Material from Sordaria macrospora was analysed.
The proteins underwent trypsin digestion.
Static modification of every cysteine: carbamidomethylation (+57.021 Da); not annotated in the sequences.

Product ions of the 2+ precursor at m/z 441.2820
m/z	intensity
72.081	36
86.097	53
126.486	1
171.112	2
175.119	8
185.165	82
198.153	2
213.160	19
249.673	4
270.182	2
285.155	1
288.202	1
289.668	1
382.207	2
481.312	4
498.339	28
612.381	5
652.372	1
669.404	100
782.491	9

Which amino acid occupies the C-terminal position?
R (arginine).

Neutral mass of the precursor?
Mass (neutral) 880.549 Da, computed as (m/z − 1.00728) × 2.

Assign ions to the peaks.
- y1 +R, 175.119
- y2 +L, 288.202
- y4 +PL, 498.339
- y4(2+), 249.673
- y5 +N, 612.381
- y6 +G, 669.404
- y7 +I, 782.491
- b2 +VI, 213.160
- b3 +G, 270.182
- y4-NH3, 481.312
- y6-NH3, 652.372
- a2, 185.165
- internal IG, 171.112
- internal IGN, 285.155
- internal IGNP, 382.207
- immonium V, 72.081
- immonium L/I, 86.097

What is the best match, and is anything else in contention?
VIGNPLLR 99%

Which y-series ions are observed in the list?
y1, y2, y4, y5, y6 and y7.

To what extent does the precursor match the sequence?
The mass error is 0.0 ppm, as the calculated m/z is 441.2820.

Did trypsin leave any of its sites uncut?
No missed sites.